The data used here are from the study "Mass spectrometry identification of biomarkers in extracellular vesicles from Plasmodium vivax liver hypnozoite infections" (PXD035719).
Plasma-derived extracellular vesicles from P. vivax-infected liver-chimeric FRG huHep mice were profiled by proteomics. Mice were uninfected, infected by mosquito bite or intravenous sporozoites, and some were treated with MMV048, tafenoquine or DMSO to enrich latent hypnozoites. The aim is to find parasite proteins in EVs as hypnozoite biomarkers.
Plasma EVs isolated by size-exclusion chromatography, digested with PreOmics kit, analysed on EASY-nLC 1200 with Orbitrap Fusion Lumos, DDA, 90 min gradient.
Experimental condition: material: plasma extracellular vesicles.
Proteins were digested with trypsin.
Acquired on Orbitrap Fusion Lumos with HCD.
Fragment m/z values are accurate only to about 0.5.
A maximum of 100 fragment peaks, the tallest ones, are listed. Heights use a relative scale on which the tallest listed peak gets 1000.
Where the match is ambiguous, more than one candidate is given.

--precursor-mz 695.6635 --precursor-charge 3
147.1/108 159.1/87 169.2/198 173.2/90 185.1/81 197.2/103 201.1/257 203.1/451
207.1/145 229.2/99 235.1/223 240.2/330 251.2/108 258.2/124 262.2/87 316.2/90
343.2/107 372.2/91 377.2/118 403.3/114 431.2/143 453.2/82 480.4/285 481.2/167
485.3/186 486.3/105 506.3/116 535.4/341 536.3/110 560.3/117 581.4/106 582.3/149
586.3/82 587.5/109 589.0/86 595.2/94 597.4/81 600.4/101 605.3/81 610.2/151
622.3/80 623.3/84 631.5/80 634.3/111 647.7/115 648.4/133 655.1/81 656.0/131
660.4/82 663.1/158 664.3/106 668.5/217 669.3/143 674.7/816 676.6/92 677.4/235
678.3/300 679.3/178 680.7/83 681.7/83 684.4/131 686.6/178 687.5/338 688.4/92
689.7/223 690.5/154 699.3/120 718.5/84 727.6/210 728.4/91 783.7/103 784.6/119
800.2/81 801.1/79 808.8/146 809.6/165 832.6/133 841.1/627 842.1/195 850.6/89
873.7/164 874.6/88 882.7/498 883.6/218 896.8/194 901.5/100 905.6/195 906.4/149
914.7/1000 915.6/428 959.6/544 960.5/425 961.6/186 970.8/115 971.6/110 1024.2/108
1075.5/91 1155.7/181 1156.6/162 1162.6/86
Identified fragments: no ion series assigned
Peptide call: unassigned
Observed mass: 2083.969 Da